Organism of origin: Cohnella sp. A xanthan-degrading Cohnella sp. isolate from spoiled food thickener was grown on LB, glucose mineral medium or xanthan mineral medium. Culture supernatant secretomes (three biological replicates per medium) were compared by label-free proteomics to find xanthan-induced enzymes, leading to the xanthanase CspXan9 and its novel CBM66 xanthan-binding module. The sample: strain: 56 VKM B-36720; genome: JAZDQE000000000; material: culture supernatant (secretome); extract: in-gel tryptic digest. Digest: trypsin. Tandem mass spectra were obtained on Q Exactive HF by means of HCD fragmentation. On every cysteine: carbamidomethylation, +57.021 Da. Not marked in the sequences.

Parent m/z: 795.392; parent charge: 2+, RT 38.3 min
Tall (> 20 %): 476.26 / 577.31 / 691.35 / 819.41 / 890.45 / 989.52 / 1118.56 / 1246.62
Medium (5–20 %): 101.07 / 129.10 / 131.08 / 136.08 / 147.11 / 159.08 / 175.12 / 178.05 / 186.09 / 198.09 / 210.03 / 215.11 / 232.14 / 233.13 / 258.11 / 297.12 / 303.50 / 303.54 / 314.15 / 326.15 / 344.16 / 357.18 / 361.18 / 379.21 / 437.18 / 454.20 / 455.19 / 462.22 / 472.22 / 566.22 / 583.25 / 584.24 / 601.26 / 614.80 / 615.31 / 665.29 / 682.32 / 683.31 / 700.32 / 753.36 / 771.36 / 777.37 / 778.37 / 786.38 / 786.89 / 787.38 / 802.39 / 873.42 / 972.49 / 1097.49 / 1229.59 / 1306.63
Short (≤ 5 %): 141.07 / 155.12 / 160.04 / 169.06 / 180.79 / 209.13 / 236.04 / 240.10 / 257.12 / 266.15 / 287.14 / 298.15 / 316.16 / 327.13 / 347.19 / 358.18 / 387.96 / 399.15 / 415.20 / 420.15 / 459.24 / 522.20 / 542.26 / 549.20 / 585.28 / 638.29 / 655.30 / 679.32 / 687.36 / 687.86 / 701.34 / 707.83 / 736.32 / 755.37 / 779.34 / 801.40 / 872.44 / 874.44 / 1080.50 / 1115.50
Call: GTGQQEVAQNTPFGR, probability 99%
PTMs: none
Molecular formula: C66H104N22O24
Calculated mass: 1588.7594 Da
Bond coverage: 12 of 14
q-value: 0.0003
From protein: Chaperone protein DnaJ (dnaJ, A0ABT6TK62)
Location: 164-178
Residues whose order the peaks leave open: G1-T2, G3-Q4
Ion assignments: {"immonium Q": 101.07, "a2": 131.08, "b2-H2O": 141.07, "b2": 159.08, "y1": 175.12, "int(GQ)": 186.09, "b3-H2O": 198.09, "y2-NH3": 215.11, "y2": 232.14, "int(QE-H2O)": 240.10, "int(QQ)": 257.12, "int(QE)": 258.11, "int(TGQ)": 287.14, "int(GQQ)": 314.15, "a4": 316.16, "b4-H2O": 326.15, "b4-NH3": 327.13, "b4": 344.16, "int(QEV)": 357.18, "y3": 379.21, "int(TGQQ)": 415.20, "b5-H2O": 454.20, "b5-NH3": 455.19, "y4-NH3": 459.24, "b5": 472.22, "y4": 476.26, "y5": 577.31, "b6-H2O": 583.25, "b6-NH3": 584.24, "b6": 601.26, "y12-NH3^2": 679.32, "b7-H2O": 682.32, "y6": 691.35, "b7": 700.32, "y13-NH3^2": 707.83, "b8-H2O": 753.36, "b8": 771.36, "prec-H2O^2": 786.38, "prec-H2O^2 M+1": 786.89, "y7-H2O": 801.40, "y7-NH3": 802.39, "y7": 819.41, "y8-H2O": 872.44, "y8-NH3": 873.42, "y8": 890.45, "y9-NH3": 972.49, "y9": 989.52, "b11-NH3": 1097.49, "y10": 1118.56, "y11-NH3": 1229.59, "y11": 1246.62}